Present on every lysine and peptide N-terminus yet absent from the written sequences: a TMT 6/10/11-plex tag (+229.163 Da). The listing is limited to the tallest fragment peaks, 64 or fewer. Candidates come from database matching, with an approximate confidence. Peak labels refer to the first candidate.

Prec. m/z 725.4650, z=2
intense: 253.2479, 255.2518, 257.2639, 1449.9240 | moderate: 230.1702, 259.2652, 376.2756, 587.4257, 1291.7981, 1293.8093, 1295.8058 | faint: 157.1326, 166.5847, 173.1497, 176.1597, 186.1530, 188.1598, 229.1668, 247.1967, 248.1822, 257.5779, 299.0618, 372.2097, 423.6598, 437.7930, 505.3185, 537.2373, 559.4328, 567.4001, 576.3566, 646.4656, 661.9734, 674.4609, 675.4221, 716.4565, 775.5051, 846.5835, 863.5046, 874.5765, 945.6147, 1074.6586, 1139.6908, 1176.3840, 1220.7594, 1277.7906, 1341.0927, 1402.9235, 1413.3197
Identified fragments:
- y(1) +K, 376.2756
- y(2) +E, 505.3185
- y(3) +A, 576.3566
- y(4) +V, 675.4221
- y(6) +ST, 863.5046
- b(1) +K, 587.4257
- b(2) +S, 674.4609
- b(3) +T, 775.5051
- b(4) +V, 874.5765
- b(4)²⁺, 437.7930
- b(5) +A, 945.6147
- b(6) +E, 1074.6586
- a(1), 559.4328
- a(2), 646.4656
- a(4), 846.5835
- p-H2O²⁺, 716.4565
- p, 1449.9240
- intact tag, 230.1702
Possible sequences: {"KSTVAEK": 0.90}
PTMs: only the fixed ones | Share of listed intensity explained: 39% | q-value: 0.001 | Precursor neutral mass: 1448.915 Da

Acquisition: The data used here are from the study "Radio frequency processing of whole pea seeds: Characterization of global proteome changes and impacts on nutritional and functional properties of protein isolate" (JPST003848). The sample was obtained from Lathyrus oleraceus subsp. oleraceus. Sample details: material: seed protein isolate. Protein digestion was performed with trypsin. Instrument used: Q Exactive.